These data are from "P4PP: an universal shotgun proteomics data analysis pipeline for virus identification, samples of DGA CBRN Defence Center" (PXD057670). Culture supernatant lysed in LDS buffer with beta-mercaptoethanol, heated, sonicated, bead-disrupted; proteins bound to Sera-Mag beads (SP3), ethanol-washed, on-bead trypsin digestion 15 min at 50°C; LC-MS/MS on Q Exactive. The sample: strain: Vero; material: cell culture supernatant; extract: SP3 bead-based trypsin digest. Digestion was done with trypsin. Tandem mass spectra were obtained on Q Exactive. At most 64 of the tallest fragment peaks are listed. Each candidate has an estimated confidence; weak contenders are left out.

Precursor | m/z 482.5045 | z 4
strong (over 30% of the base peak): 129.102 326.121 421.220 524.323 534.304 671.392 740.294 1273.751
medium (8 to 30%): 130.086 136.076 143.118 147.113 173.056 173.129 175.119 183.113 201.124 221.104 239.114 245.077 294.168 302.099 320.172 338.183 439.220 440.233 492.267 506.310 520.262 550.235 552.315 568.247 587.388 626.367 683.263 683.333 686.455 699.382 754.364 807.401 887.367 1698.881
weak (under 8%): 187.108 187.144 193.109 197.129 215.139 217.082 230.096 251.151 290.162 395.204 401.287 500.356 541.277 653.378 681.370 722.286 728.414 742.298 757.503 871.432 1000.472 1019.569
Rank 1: DLSHIGDAVVISCAKDGVK
P(correct): 90%
Chemical formula: C82H139N23O28S
Calculated monoisotopic mass: 1925.9881 Da
Mass error: +0.4 ppm
Matched intensity: 12%
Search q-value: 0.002
Source protein: DNA sliding clamp PCNA (PCNA, A0A0D9RLR8)
Protein positions: 150-168
Neutral mass: 1925.989 Da
Stretches of unproven order: D1-L2, S3-H4, G6-V9, V10-I11, S12-V18
Fragment matches:
- y1-H2O, 129.102
- y1-NH3, 130.086
- y1, 147.113
- a2, 201.124
- y8-H2O(2+), 395.204
- y15(3+), 492.267
- y14(2+), 681.370
- y8, 807.401
- y10, 1019.569
- y17, 1698.881